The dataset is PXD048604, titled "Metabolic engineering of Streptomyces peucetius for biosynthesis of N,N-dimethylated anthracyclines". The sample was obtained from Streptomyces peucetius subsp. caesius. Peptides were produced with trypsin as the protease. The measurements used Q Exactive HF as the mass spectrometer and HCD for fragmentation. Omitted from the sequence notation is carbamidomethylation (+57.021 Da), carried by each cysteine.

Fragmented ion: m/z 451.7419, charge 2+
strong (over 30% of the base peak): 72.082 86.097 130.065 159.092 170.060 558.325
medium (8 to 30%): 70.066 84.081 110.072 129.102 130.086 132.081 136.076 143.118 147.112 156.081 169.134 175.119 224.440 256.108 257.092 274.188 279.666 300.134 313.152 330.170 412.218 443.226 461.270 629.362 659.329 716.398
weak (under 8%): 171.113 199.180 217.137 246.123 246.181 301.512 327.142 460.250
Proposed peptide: WSAPGSAVK
Estimated probability: 99%
Next best: none in contention
Modifications: none | Chemical formula: C41H63N11O12 | Precursor mass error: +3.9 ppm | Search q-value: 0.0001 | Residues the ladder does not order: G5-A7
Annotated peaks:
70.066 immonium P
72.082 immonium V
84.081 immonium K-NH3
129.102 y1-H2O
130.086 y1-NH3
143.118 internal-AV-CO
147.112 y1
159.092 immonium W
171.113 internal-AV
246.123 a2
246.181 y2
256.108 b2-H2O
279.666 y6 2+
313.152 internal-SAPG
327.142 b3-H2O
412.218 internal-PGSAV
443.226 precursor-NH3 2+
461.270 y5
558.325 y6
629.362 y7
716.398 y8